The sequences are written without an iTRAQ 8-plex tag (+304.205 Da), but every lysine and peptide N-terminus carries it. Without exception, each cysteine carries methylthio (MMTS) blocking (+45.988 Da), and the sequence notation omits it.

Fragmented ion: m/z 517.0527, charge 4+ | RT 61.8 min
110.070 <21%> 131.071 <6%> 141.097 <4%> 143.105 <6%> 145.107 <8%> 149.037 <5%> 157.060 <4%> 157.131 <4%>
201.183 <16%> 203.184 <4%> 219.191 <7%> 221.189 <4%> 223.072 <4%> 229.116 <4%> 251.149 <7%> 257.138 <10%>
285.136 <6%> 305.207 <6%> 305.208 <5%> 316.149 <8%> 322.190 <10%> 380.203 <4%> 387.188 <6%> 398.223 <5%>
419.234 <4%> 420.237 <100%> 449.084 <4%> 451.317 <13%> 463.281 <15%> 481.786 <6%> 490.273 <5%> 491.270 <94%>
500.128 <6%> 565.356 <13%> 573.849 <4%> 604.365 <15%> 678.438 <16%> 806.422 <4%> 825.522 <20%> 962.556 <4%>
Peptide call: DALSDLALHFLNK, 0.99
Chemical formula: C80[13C]14H153N23[15N]2O26 | Precursor error: -0.6 ppm | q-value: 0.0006 | Order not fixed by the main ion series: S4-D5, A7-L8
Peak annotations:
mz,ion
420.237,b1
491.270,b2
110.070,Imm-H
825.522,y4
678.438,y3
604.365,b3
463.281,a2
565.356,y2
451.317,y1
316.149,LSD internal
251.149,LH internal
387.188,ALSD internal
481.786,y5++
305.208,tag ion
962.556,y5
806.422,b5
229.116,DL internal
573.849,y7++

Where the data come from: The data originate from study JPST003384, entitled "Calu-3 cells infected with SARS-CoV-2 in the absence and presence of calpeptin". The sample originates from Homo sapiens. Recorded for this sample: strain: Calu-3; material: cells. The protein sample was treated with trypsin for digestion. MS used: TripleTOF 5600.